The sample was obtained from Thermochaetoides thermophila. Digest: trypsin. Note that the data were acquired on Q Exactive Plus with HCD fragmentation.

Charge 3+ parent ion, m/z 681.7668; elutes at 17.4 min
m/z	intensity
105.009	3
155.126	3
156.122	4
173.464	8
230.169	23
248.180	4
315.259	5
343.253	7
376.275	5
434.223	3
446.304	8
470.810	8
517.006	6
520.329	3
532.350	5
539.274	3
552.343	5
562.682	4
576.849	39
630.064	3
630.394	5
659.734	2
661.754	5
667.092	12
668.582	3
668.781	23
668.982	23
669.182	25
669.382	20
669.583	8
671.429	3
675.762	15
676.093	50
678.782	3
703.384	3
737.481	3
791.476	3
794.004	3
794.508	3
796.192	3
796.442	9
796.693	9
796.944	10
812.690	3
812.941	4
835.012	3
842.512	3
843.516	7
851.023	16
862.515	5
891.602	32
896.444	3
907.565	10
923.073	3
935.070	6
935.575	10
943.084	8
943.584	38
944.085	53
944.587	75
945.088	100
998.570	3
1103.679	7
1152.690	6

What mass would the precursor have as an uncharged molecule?
With 1.00728 as the proton mass, (m/z − 1.00728) × 3 = 2042.279 Da.

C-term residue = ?
K, that is, lysine.

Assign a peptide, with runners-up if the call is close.
(tmt)-INTLIRPDGTK(tmt)K(tmt) (0.99)

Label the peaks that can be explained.
y1 +K(tmt) 376.275; y4 +GTK(tmt) 891.602; y4(2+) 446.304; y6 +PD 1103.679; y6(2+) 552.343; y7(2+) +R 630.394; y10(2+) +TLI 794.004; y11(2+) +N 851.023; b1 +(tmt)-I 343.253; b4 +NTL 671.429; b6(2+) +IR 470.810; b8 +PD 1152.690; b8(2+) 576.849; y11-NH3(2+) 842.512; a1 315.259; prec-H2O(3+) 675.762; prec-NH3(3+) 676.093; whole tag 230.169; y10(2+) isotope 794.508